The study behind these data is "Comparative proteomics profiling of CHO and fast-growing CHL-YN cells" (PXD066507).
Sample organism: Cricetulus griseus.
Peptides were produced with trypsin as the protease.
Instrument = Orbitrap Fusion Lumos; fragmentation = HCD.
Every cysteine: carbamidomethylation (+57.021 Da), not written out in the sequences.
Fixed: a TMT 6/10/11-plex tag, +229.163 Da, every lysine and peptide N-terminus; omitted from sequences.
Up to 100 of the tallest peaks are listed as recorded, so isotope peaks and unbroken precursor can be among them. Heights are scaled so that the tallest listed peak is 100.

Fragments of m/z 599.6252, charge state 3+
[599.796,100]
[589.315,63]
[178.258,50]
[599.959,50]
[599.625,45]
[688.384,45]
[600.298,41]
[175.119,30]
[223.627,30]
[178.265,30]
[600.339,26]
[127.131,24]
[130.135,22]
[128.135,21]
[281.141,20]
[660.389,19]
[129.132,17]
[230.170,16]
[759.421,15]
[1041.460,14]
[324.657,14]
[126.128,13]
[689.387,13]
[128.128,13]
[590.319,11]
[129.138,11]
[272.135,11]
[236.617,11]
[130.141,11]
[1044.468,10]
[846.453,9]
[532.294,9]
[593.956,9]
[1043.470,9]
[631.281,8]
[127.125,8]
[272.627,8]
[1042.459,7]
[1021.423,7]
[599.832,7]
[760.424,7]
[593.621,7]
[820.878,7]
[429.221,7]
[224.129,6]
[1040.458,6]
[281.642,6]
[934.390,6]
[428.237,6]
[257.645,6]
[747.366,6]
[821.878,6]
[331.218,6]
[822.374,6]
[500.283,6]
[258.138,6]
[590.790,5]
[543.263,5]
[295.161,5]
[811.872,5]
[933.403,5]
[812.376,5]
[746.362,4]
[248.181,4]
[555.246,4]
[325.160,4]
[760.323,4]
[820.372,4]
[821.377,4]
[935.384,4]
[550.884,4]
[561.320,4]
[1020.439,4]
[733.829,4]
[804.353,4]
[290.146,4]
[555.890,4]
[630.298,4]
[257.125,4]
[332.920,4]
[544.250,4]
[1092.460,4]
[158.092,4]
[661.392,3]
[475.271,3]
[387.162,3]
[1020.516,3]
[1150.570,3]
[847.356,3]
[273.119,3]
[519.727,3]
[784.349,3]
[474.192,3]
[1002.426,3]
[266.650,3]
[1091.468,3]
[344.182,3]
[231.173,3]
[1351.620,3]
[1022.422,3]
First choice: TGSGGVASSSESN[+0.9840]RDR [0.99]
Chemical formula: C66[13C]4H118N23[15N]O31; Calculated mass: 1795.8499 Da; Intensity explained: 67%; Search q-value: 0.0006; Order not shown by the fragments: G2-S3
Annotation: 126.128 (tag reporter), 127.125 (tag reporter), 127.131 (tag reporter), 128.128 (tag reporter), 128.135 (tag reporter), 129.132 (tag reporter), 129.138 (tag reporter), 130.135 (tag reporter), 130.141 (tag reporter), 158.092 (y1-NH3), 175.119 (y1), 223.627 (y3++), 224.129 (y3++ iso1), 230.170 (cleaved tag), 231.173 (cleaved tag iso1), 272.135 (y2-H2O), 272.627 (y4-NH3++), 273.119 (y2-NH3), 281.141 (y4++), 281.642 (y4++ iso1), 290.146 (y2), 324.657 (y5++), 325.160 (y5++ iso1), 331.218 (b1), 387.162 (int N[+0.9840]RD), 428.237 (y3-H2O), 429.221 (y3-NH3), 474.192 (int SN[+0.9840]RD), 475.271 (b3), 519.727 (y9++), 532.294 (b4), 543.263 (y4-H2O), 544.250 (y4-NH3), 555.246 (y10++), 561.320 (a5), 589.315 (b5), 590.319 (b5 iso1), 593.621 (parent-H2O+++), 593.956 (parent-H2O+++ iso1), 599.625 (parent+++), 599.959 (parent+++ iso1), 600.298 (parent+++ iso2), 630.298 (y5-H2O), 631.281 (y5-NH3), 660.389 (a6), 661.392 (a6 iso1), 688.384 (b6), 689.387 (b6 iso1), 733.829 (y15++), 759.421 (b7), 760.323 (y6-NH3), 760.424 (b7 iso1), 811.872 (b15++), 812.376 (b15++ iso1), 846.453 (b8), 847.356 (y7-NH3), 933.403 (y8-H2O), 934.390 (y8-NH3), 1020.439 (y9-H2O), 1020.516 (b10), 1021.423 (y9-NH3), 1022.422 (y9-NH3 iso1), 1091.468 (y10-H2O), 1092.460 (y10-NH3), 1351.620 (b13)